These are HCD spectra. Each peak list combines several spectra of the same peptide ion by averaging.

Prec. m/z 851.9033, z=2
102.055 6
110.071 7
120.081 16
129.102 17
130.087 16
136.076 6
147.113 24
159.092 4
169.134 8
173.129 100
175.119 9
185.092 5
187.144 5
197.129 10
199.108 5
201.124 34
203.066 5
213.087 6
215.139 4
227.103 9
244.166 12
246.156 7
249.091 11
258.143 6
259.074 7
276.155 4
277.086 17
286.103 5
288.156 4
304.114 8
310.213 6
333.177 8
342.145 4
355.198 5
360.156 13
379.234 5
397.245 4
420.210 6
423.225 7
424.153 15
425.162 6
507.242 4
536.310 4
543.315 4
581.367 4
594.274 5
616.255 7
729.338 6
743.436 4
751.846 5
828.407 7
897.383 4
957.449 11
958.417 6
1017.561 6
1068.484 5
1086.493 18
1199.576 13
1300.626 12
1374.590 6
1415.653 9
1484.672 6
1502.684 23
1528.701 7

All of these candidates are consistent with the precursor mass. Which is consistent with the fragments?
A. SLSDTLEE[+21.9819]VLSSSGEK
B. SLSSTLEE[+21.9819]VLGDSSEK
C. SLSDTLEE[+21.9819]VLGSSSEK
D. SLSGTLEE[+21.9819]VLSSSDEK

It's A: SLSDTLEE[+21.9819]VLSSSGEK. Matching the b and y ions to the spectrum gives 16 for A, 7 for B, 13 for C and 7 for D.

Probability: 0.99
Annotated peaks:
102.055  immonium E
129.102  y1-H2O
130.087  y1-NH3
147.113  y1
173.129  a2
187.144  int. TL-CO
197.129  int. TL-H2O
201.124  b2
203.066  int. SD
215.139  int. TL
258.143  y2-H2O
276.155  y2
286.103  int. SDT-H2O
288.156  b3
304.114  int. SDT
333.177  y3
420.210  y4
507.242  y5
594.274  y6
751.846  y14(2+)
897.383  b8
957.449  y9
1068.484  y10-H2O
1086.493  y10
1199.576  y11
1300.626  y12
1415.653  y13
1484.672  y14-H2O
1502.684  y14